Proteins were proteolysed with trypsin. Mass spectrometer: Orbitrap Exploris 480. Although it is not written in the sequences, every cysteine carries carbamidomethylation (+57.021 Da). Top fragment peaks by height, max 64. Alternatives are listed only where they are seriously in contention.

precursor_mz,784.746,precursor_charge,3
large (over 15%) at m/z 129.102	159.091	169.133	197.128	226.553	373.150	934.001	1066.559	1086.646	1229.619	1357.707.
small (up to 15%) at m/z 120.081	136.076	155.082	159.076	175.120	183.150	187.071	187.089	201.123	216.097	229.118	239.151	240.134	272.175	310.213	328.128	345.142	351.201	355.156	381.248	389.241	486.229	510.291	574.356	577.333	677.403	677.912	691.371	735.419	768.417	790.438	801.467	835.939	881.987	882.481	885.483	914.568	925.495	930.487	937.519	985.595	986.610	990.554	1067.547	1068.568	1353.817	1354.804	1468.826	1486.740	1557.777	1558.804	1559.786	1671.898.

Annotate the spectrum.
159.091 imm. W
373.150 b3
934.001 y16^2+
197.128 int(PV)
1229.619 y10
169.133 int(PV-CO)
1066.559 y9
1357.707 y11
835.939 y14^2+
691.371 y6
937.519 y8
310.213 int(IPV)
1557.777 y13
381.248 int(PVIA)
790.438 y7
1486.740 y12
510.291 int(PVIAE)
120.081 imm. F
159.076 a2
187.071 b2
577.333 y5
136.076 imm. Y
175.120 y1
885.483 y15^2+
990.554 y17^2+
486.229 b4
925.495 y16-NH3^2+

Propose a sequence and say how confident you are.
DAWIPVIAEKYEFVNSTTLR
ID confidence: secure, 99%

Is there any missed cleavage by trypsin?
No cut occurred after K10, so the count is 1.